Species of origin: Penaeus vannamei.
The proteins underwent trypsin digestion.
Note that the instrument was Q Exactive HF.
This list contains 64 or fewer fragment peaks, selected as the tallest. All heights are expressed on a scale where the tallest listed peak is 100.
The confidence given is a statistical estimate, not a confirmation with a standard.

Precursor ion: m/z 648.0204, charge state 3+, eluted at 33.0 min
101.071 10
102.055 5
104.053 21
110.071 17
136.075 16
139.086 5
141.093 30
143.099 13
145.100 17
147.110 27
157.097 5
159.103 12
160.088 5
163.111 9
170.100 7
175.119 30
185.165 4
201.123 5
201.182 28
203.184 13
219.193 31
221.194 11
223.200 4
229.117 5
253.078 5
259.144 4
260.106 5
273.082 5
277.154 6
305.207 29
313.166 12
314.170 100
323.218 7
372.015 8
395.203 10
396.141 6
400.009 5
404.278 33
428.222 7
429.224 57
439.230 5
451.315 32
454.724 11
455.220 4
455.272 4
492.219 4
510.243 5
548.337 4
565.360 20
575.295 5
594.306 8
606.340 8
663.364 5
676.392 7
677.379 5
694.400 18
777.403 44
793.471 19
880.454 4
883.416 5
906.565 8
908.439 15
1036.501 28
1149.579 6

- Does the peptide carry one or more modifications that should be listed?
  Modified: yes (an iTRAQ 8-plex tag on the N-terminus and an iTRAQ 8-plex tag on K12).

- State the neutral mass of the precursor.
  Mass (neutral) 1941.039 Da, computed as (m/z − 1.00728) × 3.

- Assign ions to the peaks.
  451.315 y1 +K(itraq8), 565.360 y2 +N, 694.400 y3 +E, 793.471 y4 +V, 906.565 y5 +I, 404.278 b1 +(itraq8)-V, 606.340 b3 +SD, 663.364 b4 +G, 777.403 b5 +N, 908.439 b6 +M, 1036.501 b7 +Q, 1149.579 b8 +I, 548.337 y2-NH3, 676.392 y3-H2O, 677.379 y3-NH3, 880.454 a6, 101.071 Imm-Q, 102.055 Imm-E, 104.053 Imm-M

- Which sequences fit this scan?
  #1 (itraq8)-VSDGNMQIVENK(itraq8), 99%

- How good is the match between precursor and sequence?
  The error is -2.9 ppm, given a calculated m/z of 648.0223.